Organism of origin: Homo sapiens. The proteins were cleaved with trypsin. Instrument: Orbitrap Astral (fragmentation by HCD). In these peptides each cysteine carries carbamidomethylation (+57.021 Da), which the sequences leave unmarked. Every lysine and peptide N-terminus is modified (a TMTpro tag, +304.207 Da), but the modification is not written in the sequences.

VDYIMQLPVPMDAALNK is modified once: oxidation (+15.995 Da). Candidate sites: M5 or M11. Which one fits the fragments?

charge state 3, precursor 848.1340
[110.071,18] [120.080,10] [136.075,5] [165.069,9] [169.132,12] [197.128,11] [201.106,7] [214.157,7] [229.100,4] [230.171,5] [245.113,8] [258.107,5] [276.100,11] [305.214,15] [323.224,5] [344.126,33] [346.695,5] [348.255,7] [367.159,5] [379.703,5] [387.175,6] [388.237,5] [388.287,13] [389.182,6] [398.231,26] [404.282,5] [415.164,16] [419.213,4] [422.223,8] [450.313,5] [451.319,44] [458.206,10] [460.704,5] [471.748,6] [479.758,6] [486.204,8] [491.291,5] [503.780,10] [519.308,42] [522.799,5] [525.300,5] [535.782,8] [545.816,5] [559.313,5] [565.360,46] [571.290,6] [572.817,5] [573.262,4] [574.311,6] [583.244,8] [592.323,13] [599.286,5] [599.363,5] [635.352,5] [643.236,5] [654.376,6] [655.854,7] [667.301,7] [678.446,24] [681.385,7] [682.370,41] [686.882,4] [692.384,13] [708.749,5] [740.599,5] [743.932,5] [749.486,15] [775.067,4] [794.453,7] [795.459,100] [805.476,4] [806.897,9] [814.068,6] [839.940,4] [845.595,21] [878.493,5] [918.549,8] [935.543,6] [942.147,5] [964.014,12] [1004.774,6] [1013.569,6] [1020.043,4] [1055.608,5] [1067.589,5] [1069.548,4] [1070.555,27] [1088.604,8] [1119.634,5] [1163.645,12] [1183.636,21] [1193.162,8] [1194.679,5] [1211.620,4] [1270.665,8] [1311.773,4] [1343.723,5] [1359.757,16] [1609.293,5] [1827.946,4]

Placement on M5 fits b6 at 1070.555, b7 at 1183.636 and y10 at 1359.757; placement on M11 does not. The modification is located at M5, i.e. VDYIM(ox)QLPVPMDAALNK.

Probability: 99%
Fragment assignments: 136.075 (immonium Y); 258.107 (int(DAA)); 305.214 (intact tag); 344.126 (int(PMD)); 389.182 (int(IM(ox)Q)); 404.282 (b1); 415.164 (int(PMDA)); 451.319 (y1); 486.204 (int(PMDAA)); 519.308 (b2); 565.360 (y2); 599.286 (int(PMDAAL)); 654.376 (a3); 678.446 (y3); 682.370 (b3); 749.486 (y4); 795.459 (b4); 878.493 (b5-64); 935.543 (y6); 1070.555 (b6); 1119.634 (b7-64); 1163.645 (y8); 1183.636 (b7); 1359.757 (y10)